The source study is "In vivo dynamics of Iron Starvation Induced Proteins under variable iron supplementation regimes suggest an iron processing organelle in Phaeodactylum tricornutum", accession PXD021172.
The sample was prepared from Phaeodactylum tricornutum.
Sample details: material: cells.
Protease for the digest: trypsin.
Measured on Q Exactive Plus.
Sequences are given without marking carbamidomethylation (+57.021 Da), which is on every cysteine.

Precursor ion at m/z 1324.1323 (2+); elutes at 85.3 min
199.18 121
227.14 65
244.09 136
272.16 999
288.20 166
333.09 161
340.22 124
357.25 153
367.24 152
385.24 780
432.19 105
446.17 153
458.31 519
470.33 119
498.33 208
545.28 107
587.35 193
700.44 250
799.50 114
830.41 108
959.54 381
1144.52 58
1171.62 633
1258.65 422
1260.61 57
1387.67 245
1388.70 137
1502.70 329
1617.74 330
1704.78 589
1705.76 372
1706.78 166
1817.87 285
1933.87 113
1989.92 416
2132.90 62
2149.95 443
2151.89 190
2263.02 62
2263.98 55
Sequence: TGILICGDLSDDESPDCVLEGILR 99%
Monoisotopic mass: 2646.2517 Da
Precursor mass error: -0.6 ppm
Intensity explained: 82%
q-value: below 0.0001
Protein match: DUF305 domain-containing protein (PTTT1_LOCUS18377, A0A8J9T428)
Observed mass: 2646.250 Da
Stretches of unproven order: T1-I3, G7-D8, P15-D16, G21-I22, L23-R24
Peaks accounted for: y2 288.20 | y4 458.31 | y5 587.35 | y6 700.44 | y7 799.50 | y8 959.54 | y10 1171.62 | y11 1258.65 | y12 1387.67 | y13 1502.70 | y14 1617.74 | y15 1704.78 | y16 1817.87 | y18 1989.92 | y19 2149.95 | y20 2263.02 | b3 272.16 | b4 385.24 | b5 498.33 | b8 830.41 | y19-NH3 2132.90 | b4-H2O 367.24 | a4 357.25 | a5 470.33 | int. CGD 333.09 | int. ICGD 446.17